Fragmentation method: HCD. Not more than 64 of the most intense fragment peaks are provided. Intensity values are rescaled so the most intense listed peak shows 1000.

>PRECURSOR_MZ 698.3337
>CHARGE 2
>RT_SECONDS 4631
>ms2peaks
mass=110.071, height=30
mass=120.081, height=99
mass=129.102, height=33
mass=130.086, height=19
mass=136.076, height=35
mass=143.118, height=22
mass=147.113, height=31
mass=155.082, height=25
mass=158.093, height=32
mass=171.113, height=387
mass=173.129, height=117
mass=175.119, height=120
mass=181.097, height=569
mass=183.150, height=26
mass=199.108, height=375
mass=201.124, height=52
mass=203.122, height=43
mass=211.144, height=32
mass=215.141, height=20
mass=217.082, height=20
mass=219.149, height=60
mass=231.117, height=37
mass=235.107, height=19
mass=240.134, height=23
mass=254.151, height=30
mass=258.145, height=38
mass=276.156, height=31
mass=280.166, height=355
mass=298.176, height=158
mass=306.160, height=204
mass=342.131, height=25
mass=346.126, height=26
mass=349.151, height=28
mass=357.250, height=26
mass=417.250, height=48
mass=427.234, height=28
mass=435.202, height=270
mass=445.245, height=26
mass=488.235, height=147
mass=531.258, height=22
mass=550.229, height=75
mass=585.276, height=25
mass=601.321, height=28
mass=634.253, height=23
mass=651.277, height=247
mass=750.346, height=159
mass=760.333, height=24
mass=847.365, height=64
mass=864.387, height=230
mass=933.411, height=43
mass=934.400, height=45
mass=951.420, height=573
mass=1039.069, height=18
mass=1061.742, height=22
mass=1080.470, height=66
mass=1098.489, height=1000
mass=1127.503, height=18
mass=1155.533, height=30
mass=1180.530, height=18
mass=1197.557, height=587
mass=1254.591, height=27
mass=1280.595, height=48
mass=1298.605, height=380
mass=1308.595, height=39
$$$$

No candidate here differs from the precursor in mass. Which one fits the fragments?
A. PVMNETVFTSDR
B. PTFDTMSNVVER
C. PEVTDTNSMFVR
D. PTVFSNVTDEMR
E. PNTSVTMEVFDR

D, i.e. PTVFSNVTDEMR. The number of matched b and y ions is 2 for A, 4 for B, 3 for C, 14 for D and 2 for E.

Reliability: confident, 99%
Peak labels:
120.081 imm. F
158.093 y1-NH3
171.113 a2
173.129 int(TV-CO)
175.119 y1
181.097 b2-H2O
199.108 b2
201.124 int(TV)
217.082 int(TD)
235.107 int(FS)
280.166 b3-H2O
298.176 b3
306.160 y2
346.126 int(TDE)
349.151 int(FSN)
417.250 a4
427.234 b4-H2O
435.202 y3
445.245 b4
550.229 y4
634.253 y5-NH3
651.277 y5
750.346 y6
847.365 y7-NH3
864.387 y7
933.411 y8-H2O
934.400 y8-NH3
951.420 y8
1080.470 y9-H2O
1098.489 y9
1180.530 y10-NH3
1197.557 y10
1280.595 y11-H2O
1298.605 y11